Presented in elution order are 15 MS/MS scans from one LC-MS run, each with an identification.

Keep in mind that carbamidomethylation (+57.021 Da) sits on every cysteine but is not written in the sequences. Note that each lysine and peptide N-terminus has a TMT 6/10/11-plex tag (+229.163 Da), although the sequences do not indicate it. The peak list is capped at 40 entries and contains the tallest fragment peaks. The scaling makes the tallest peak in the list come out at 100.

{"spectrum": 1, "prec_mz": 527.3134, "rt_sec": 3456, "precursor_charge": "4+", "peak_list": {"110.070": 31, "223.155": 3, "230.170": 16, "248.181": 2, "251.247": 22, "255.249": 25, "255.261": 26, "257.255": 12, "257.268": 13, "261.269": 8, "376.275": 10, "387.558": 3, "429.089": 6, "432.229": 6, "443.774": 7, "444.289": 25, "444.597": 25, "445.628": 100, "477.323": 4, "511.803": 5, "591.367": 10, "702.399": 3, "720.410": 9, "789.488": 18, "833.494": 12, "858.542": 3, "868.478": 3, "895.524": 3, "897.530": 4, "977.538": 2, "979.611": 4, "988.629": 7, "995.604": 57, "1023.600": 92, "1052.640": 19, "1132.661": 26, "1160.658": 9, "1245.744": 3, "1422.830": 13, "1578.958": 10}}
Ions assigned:
376.275 → y1 +K
477.323 → y2 +T
591.367 → y3 +N
720.410 → y4 +E
833.494 → y5 +L
895.524 → y11^2
432.229 → b2 +SD
789.488 → b3 +K
443.774 → b4^2 +P
1023.600 → b5 +H
1160.658 → b6 +H
387.558 → b6^3
702.399 → y4-H2O
995.604 → a5
1132.661 → a6
110.070 → immonium H
230.170 → intact tag
Shortlist:
#1 SDKPHHILENTK (0.99)
Bond coverage: 11 of 11
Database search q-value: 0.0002
Neutral mass: 2105.224 Da

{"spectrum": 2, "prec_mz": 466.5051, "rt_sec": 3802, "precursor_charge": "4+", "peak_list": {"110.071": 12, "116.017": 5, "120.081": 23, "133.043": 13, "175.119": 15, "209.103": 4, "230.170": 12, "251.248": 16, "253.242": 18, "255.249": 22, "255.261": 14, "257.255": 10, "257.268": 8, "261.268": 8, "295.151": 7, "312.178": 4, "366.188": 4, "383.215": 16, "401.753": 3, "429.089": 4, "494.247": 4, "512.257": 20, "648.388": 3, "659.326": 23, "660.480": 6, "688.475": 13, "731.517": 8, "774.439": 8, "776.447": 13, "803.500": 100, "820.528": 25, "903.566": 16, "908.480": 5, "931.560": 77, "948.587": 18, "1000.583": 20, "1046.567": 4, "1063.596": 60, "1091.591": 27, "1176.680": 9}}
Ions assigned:
175.119 → y1 +R
312.178 → y2 +H
383.215 → y3 +A
512.257 → y4 +E
659.326 → y5 +F
688.475 → b2 +TK
803.500 → b3 +D
931.560 → b4 +Q
1091.591 → b5 +C
295.151 → y2-NH3
366.188 → y3-NH3
494.247 → y4-H2O
660.480 → a2
903.566 → a4
1063.596 → a5
209.103 → internal AH
110.071 → immonium H
120.081 → immonium F
133.043 → immonium C(cam)
230.170 → intact tag
Shortlist:
#1 TKDQCLFEAHR (0.99)
Bond coverage: 9 of 10
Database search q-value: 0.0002
Neutral mass: 1861.991 Da

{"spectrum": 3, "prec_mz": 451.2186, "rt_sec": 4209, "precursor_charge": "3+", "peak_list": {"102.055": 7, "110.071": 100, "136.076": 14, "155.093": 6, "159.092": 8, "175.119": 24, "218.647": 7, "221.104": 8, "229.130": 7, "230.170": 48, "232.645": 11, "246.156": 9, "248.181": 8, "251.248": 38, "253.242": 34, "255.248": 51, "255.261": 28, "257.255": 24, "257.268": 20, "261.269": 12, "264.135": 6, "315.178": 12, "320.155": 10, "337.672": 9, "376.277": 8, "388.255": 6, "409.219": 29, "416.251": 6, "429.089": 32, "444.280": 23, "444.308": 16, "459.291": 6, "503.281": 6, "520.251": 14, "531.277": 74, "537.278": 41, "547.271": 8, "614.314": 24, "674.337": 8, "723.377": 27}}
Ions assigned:
175.119 → y1 +R
246.156 → y2 +A
409.219 → y3 +Y
537.278 → y4 +Q
674.337 → y5 +H
337.672 → y5^2
416.251 → b1 +W
531.277 → b2 +D
229.130 → y2-NH3
520.251 → y4-NH3
614.314 → b3-CH4SO
388.255 → a1
503.281 → a2
110.071 → immonium H
136.076 → immonium Y
159.092 → immonium W
230.170 → intact tag
Shortlist:
#1 WDM[Oxidation]HQYAR (0.99)
Bond coverage: 7 of 7
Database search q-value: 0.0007
Neutral mass: 1350.634 Da

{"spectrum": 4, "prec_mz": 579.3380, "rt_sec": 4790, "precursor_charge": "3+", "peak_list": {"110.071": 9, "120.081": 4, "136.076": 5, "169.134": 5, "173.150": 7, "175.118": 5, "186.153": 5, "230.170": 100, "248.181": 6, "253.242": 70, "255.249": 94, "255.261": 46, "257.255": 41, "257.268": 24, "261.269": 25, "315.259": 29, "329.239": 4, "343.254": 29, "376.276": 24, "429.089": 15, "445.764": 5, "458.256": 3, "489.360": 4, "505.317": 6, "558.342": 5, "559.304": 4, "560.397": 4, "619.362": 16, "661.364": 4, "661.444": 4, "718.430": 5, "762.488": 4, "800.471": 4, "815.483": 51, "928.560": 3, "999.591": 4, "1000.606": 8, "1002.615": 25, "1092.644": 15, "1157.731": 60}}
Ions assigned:
376.276 → y1 +K
489.360 → y2 +L
560.397 → y3 +A
661.444 → y4 +T
762.488 → y5 +T
458.256 → b3 +GGN
559.304 → b4 +T
230.170 → intact tag
Shortlist:
#1 GGNTSQTVTTALK (0.90)
Bond coverage: 7 of 12
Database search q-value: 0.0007
Neutral mass: 1734.992 Da

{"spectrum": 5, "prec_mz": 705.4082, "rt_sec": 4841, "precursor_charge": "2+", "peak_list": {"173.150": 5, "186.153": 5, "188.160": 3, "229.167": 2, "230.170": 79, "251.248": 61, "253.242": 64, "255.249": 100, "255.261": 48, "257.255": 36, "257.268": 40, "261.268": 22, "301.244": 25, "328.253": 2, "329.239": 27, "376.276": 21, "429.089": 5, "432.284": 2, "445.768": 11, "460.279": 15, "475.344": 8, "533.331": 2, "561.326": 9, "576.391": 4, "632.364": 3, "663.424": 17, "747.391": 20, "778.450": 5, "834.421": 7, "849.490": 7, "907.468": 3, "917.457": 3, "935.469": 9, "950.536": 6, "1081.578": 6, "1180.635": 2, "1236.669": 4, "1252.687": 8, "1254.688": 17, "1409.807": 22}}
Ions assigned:
376.276 → y1 +K
475.344 → y2 +V
576.391 → y3 +T
663.424 → y4 +S
778.450 → y5 +D
849.490 → y6 +A
950.536 → y7 +T
1081.578 → y8 +M
329.239 → b1 +V
460.279 → b2 +M
561.326 → b3 +T
632.364 → b4 +A
747.391 → b5 +D
834.421 → b6 +S
935.469 → b7 +T
917.457 → b7-H2O
301.244 → a1
432.284 → a2
533.331 → a3
1409.807 → precursor
230.170 → intact tag
Shortlist:
#1 VMTADSTVK (0.99)
Bond coverage: 8 of 8
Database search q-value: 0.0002
Neutral mass: 1408.802 Da

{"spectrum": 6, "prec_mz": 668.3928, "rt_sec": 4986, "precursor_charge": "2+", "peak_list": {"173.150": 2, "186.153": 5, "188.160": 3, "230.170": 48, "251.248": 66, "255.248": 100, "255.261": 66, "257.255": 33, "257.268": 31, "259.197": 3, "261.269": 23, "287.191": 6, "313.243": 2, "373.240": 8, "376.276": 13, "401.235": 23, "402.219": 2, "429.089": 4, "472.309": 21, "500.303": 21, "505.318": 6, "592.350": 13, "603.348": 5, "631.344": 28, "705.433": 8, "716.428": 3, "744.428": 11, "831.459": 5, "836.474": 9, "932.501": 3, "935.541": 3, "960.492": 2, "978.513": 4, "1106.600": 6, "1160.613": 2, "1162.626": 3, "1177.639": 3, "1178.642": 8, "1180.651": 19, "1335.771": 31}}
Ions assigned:
376.276 → y1 +K
505.318 → y2 +E
592.350 → y3 +S
705.433 → y4 +L
836.474 → y5 +M
935.541 → y6 +V
287.191 → b1 +G
401.235 → b2 +N
500.303 → b3 +V
631.344 → b4 +M
744.428 → b5 +L
831.459 → b6 +S
960.492 → b7 +E
259.197 → a1
373.240 → a2
472.309 → a3
603.348 → a4
716.428 → a5
932.501 → a7
1335.771 → precursor
230.170 → intact tag
Shortlist:
#1 GNVMLSEK (0.99)
Bond coverage: 7 of 7
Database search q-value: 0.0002
Neutral mass: 1334.771 Da

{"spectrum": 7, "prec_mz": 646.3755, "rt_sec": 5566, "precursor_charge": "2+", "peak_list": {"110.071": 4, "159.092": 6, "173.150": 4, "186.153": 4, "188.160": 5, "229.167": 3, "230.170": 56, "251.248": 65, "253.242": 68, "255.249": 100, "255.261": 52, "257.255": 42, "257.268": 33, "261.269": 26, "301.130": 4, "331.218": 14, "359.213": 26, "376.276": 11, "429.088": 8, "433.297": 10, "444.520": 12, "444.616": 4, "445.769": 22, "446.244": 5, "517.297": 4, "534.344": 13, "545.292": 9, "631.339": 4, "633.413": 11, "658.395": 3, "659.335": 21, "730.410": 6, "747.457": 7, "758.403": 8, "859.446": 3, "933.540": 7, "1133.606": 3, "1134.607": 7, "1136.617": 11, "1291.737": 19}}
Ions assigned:
376.276 → y1 +K
433.297 → y2 +G
534.344 → y3 +T
633.413 → y4 +V
747.457 → y5 +N
933.540 → y6 +W
359.213 → b1 +E
545.292 → b2 +W
659.335 → b3 +N
758.403 → b4 +V
859.446 → b5 +T
331.218 → a1
517.297 → a2
631.339 → a3
730.410 → a4
1291.737 → precursor
159.092 → immonium W
230.170 → intact tag
Shortlist:
#1 EWNVTGK (0.99)
Bond coverage: 6 of 6
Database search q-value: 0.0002
Neutral mass: 1290.736 Da

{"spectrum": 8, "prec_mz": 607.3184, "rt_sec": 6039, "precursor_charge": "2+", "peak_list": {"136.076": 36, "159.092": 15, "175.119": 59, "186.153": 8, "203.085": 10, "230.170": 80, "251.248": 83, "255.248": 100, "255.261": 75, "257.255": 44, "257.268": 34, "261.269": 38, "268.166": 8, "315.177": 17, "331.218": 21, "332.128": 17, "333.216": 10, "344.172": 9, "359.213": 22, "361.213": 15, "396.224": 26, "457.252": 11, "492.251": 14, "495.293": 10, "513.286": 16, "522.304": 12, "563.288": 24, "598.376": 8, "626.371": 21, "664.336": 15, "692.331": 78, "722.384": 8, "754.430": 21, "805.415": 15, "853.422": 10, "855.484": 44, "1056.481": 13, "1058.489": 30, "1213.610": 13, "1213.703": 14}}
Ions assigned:
175.119 → y1 +R
522.304 → y4 +IYA
722.384 → y6 +AE
853.422 → y7 +M
361.213 → b1 +M
492.251 → b2 +M
563.288 → b3 +A
692.331 → b4 +E
805.415 → b5 +I
333.216 → a1
664.336 → a4
332.128 → internal MAE
136.076 → immonium Y
230.170 → intact tag
Shortlist:
#1 MMAEIYAR (0.99)
Bond coverage: 6 of 7
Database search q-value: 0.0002
Neutral mass: 1212.622 Da
Likely also present: EPGLQVWR (2+), giving b3 513.286, b4 626.371, b5 754.430, y7 855.484

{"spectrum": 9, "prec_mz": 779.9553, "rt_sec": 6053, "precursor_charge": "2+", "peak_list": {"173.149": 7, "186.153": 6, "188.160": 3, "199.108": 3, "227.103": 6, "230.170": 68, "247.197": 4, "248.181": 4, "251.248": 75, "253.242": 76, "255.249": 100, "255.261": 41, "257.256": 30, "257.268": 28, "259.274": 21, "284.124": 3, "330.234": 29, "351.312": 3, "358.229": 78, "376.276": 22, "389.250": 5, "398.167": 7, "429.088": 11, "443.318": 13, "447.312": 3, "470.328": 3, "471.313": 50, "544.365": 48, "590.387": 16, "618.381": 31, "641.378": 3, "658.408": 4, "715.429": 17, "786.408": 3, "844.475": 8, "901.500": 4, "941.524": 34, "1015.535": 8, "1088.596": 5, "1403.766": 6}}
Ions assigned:
376.276 → y1 +K
447.312 → y2 +A
544.365 → y3 +P
658.408 → y4 +N
941.524 → y7 +PEG
1088.596 → y8 +F
358.229 → b1 +Q
471.313 → b2 +L
618.381 → b3 +F
715.429 → b4 +P
844.475 → b5 +E
901.500 → b6 +G
1015.535 → b7 +N
641.378 → y4-NH3
330.234 → a1
443.318 → a2
590.387 → a3
199.108 → internal PE-CO
227.103 → internal PE
284.124 → internal PEG
398.167 → internal PEGN
230.170 → intact tag
Shortlist:
#1 QLFPEGNPAK (0.99)
Bond coverage: 9 of 9
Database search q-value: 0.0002
Neutral mass: 1557.896 Da

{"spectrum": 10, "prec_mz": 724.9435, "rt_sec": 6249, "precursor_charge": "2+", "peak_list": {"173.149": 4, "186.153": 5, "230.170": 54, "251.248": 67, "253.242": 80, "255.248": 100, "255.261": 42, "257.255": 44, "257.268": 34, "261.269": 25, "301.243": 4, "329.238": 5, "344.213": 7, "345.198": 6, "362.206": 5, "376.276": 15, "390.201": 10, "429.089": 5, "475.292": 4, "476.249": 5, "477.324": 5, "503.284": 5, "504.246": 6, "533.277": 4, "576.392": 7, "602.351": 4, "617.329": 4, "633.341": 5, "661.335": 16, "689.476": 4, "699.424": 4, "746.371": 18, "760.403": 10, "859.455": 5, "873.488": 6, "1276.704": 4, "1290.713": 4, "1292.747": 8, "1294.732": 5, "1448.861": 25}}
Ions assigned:
376.276 → y1 +K
576.392 → y3 +SL
689.476 → y4 +L
345.198 → b1 +D
533.277 → b3 +ST
661.335 → b4 +Q
760.403 → b5 +V
873.488 → b6 +L
633.341 → a4
230.170 → intact tag
Shortlist:
#1 DSTQVLSLK (0.90)
Bond coverage: 6 of 8
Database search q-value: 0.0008
Neutral mass: 1447.872 Da

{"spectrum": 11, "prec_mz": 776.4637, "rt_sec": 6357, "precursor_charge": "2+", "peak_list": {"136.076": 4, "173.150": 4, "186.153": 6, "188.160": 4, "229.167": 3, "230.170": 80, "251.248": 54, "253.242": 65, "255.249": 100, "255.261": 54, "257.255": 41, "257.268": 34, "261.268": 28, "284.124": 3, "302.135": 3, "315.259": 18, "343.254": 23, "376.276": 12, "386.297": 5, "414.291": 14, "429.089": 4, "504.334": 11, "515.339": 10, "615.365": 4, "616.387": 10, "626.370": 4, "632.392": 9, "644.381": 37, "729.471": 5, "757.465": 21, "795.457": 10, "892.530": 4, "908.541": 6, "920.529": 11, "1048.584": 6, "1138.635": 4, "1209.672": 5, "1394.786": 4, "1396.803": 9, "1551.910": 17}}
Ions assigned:
376.276 → y1 +K
504.334 → y2 +Q
632.392 → y3 +Q
795.457 → y4 +Y
908.541 → y5 +L
1138.635 → y7 +TE
1209.672 → y8 +A
343.254 → b1 +L
414.291 → b2 +A
515.339 → b3 +T
644.381 → b4 +E
757.465 → b5 +L
920.529 → b6 +Y
1048.584 → b7 +Q
615.365 → y3-NH3
626.370 → b4-H2O
315.259 → a1
386.297 → a2
616.387 → a4
729.471 → a5
892.530 → a6
1551.910 → precursor
284.124 → internal ATE-H2O
302.135 → internal ATE
136.076 → immonium Y
230.170 → intact tag
Shortlist:
#1 LATELYQQK (0.99)
Bond coverage: 8 of 8
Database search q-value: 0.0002
Neutral mass: 1550.913 Da

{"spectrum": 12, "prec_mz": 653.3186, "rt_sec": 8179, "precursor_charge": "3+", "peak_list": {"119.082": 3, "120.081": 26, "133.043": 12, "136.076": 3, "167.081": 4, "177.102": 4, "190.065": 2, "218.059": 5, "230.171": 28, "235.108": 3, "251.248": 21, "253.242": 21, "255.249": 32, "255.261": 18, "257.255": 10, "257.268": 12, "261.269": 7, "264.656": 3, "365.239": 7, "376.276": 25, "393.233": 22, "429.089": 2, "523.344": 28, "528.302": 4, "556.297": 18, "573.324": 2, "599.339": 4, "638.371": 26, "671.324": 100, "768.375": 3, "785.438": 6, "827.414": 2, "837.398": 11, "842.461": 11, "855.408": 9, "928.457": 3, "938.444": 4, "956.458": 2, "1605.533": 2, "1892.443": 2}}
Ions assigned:
376.276 → y1 +K
523.344 → y2 +F
638.371 → y3 +D
785.438 → y4 +F
842.461 → y5 +G
393.233 → b1 +Y
556.297 → b2 +Y
671.324 → b3 +D
768.375 → b4 +P
855.408 → b5 +S
956.458 → b6 +T
837.398 → b5-H2O
938.444 → b6-H2O
365.239 → a1
528.302 → a2
827.414 → a5
928.457 → a6
190.065 → internal CG-CO
218.059 → internal CG
120.081 → immonium F
133.043 → immonium C(cam)
136.076 → immonium Y
230.171 → intact tag
Shortlist:
#1 YYDPSTCGFDFK (0.99)
Bond coverage: 11 of 11
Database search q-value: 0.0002
Neutral mass: 1956.934 Da

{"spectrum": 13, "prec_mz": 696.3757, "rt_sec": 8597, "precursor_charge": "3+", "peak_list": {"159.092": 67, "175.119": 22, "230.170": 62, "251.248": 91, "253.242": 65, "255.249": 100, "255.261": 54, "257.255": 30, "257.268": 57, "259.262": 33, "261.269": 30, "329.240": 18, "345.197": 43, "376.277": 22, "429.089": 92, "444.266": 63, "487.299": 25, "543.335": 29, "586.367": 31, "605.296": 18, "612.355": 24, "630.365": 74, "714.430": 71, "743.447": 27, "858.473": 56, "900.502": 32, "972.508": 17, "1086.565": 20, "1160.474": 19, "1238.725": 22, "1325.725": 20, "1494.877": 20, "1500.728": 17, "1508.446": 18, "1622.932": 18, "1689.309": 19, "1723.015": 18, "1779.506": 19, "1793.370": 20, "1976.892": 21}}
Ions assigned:
175.119 → y1 +R
487.299 → y4 +AQL
586.367 → y5 +V
714.430 → y6 +Q
900.502 → y7 +W
329.240 → b1 +V
444.266 → b2 +D
543.335 → b3 +V
630.365 → b4 +S
743.447 → b5 +L
858.473 → b6 +D
972.508 → b8 +GG
1086.565 → b9 +N
612.355 → b4-H2O
159.092 → immonium W
230.170 → intact tag
Shortlist:
#1 VDVSLDGGNTWQVAQLR (0.99)
Bond coverage: 13 of 16
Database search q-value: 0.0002
Neutral mass: 2086.105 Da

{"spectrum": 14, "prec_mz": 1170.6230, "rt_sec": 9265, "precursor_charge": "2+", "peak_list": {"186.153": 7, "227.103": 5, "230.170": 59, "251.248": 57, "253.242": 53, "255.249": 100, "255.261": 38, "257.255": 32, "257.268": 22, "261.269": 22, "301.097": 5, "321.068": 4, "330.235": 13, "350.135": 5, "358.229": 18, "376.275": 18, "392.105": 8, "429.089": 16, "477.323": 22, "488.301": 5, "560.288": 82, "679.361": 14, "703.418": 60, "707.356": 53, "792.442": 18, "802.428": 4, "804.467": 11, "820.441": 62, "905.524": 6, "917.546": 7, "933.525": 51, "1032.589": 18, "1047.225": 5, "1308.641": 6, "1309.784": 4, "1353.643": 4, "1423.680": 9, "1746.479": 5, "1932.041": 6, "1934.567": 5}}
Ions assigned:
376.275 → y1 +K
477.323 → y2 +T
703.418 → y4 +PE
804.467 → y5 +T
917.546 → y6 +L
1308.641 → y9 +CCA
358.229 → b1 +Q
560.288 → b3 +SD
707.356 → b4 +F
820.441 → b5 +L
933.525 → b6 +L
1032.589 → b7 +V
1423.680 → b10 +CCA
802.428 → b5-H2O
330.235 → a1
679.361 → a4
792.442 → a5
905.524 → a6
227.103 → internal PE
321.068 → internal CC
350.135 → internal SDF
392.105 → internal CCA
230.170 → intact tag
Shortlist:
#1 QSDFLLVCCALTPETK (0.99)
Bond coverage: 11 of 15
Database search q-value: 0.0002
Neutral mass: 2339.231 Da

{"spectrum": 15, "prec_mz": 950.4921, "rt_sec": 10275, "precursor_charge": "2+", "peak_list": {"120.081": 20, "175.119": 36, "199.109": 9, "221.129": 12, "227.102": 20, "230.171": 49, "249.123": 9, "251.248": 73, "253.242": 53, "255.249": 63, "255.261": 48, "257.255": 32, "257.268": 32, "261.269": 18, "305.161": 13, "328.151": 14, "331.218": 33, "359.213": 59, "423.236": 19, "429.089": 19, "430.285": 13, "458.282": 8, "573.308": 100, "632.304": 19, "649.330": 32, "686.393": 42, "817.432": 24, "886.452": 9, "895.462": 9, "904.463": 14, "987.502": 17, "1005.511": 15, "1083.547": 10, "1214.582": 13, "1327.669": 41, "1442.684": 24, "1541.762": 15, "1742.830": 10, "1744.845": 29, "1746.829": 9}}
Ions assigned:
175.119 → y1 +R
423.236 → y3 +TF
649.330 → y5 +PE
895.462 → y7 +FV
1083.547 → y9 +ST
1214.582 → y10 +M
1327.669 → y11 +L
1541.762 → y13 +VD
359.213 → b1 +E
458.282 → b2 +V
573.308 → b3 +D
686.393 → b4 +L
817.432 → b5 +M
904.463 → b6 +S
1005.511 → b7 +T
305.161 → y2-NH3
632.304 → y5-NH3
886.452 → b6-H2O
987.502 → b7-H2O
331.218 → a1
430.285 → a2
199.109 → internal PE-CO
221.129 → internal TF-CO
227.102 → internal PE
249.123 → internal TF
328.151 → internal PET
120.081 → immonium F
230.171 → intact tag
Shortlist:
#1 EVDLMSTFVPETFR (0.99)
Bond coverage: 10 of 13
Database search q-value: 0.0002
Neutral mass: 1898.970 Da

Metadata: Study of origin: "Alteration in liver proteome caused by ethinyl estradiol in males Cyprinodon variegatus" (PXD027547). The sample was sourced from Cyprinodon variegatus. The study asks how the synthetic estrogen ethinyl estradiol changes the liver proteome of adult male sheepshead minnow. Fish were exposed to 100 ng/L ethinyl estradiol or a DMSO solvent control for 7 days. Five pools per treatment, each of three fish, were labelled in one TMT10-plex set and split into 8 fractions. The sample: run type: fraction series; material: liver; sex: male; TMT mix: 5 ethinyl estradiol 100 ng/L pools and 5 solvent control (DMSO) pools; time: 7 days exposure. Cleavage enzyme: trypsin. Data were collected on LTQ Orbitrap Elite.